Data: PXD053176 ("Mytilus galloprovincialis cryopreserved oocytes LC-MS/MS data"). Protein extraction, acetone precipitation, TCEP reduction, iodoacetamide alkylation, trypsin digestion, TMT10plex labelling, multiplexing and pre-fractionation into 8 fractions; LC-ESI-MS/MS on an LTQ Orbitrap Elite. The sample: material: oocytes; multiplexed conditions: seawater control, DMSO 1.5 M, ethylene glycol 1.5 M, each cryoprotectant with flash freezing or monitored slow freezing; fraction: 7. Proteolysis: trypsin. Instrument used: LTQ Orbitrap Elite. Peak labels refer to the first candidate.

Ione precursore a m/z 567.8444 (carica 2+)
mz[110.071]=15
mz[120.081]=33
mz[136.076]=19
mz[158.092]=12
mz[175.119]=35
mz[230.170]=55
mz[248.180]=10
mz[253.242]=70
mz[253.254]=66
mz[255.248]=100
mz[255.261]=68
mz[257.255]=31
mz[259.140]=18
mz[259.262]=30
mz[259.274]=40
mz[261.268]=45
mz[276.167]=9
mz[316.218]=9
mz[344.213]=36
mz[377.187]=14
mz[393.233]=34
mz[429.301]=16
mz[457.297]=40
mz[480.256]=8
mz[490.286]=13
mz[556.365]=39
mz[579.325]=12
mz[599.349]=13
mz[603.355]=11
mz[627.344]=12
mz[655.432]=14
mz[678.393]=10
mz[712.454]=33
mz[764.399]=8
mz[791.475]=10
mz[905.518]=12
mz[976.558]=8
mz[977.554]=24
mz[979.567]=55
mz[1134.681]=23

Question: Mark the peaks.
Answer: 175.119 = y1 +R, 276.167 = y2 +T, 480.256 = y4 +GF, 579.325 = y5 +V, 678.393 = y6 +V, 791.475 = y7 +I, 344.213 = b1 +(+229.16)-N, 457.297 = b2 +I, 556.365 = b3 +V, 655.432 = b4 +V, 712.454 = b5 +G, 158.092 = y1-NH3, 259.140 = y2-NH3, 316.218 = a1, 429.301 = a2, 1134.681 = p, 120.081 = immonium F, 230.170 = tag ion

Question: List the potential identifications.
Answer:
#1 (+229.16)-NIVVGFTR (confidence 99%)

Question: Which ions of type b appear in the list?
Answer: b1, b2, b3, b4 and b5.

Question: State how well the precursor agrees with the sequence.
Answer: The error is -1.5 ppm relative to the theoretical m/z of 567.8453.

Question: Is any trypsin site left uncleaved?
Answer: Missed sites: 0.

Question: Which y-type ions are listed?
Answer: y1, y2, y4, y5, y6 and y7.